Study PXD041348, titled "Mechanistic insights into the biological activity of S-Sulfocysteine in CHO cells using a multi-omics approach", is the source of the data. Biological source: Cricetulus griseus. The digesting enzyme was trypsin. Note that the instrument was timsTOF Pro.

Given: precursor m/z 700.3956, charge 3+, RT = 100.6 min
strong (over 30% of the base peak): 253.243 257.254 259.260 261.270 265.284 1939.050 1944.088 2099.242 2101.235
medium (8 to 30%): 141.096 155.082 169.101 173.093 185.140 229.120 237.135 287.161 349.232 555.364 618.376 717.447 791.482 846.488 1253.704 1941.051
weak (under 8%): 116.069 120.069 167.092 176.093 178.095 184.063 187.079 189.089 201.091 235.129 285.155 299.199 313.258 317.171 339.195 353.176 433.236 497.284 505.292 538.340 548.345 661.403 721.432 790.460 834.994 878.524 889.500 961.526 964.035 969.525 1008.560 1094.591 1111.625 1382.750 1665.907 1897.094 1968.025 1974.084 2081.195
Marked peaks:
555.364 y5
1111.625 y10
1253.704 y12 +AA
1382.750 y13 +E
1665.907 y16 +ALV
505.292 b2 +[TMTpro]-EA
618.376 b3 +L
717.447 b4 +V
846.488 b5 +E
538.340 y5-NH3
791.482 y7-NH3
878.524 y8-NH3
1094.591 y10-NH3
Assignment: [TMTpro]-EALVEAASESPRPALVR (confidence 90%)
Mods: a TMTpro tag on the N-terminus
Theoretical neutral mass: 2098.1707 Da
Mass error: -2.7 ppm
Explained intensity: 10%
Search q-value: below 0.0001
Measured neutral mass: 2098.165 Da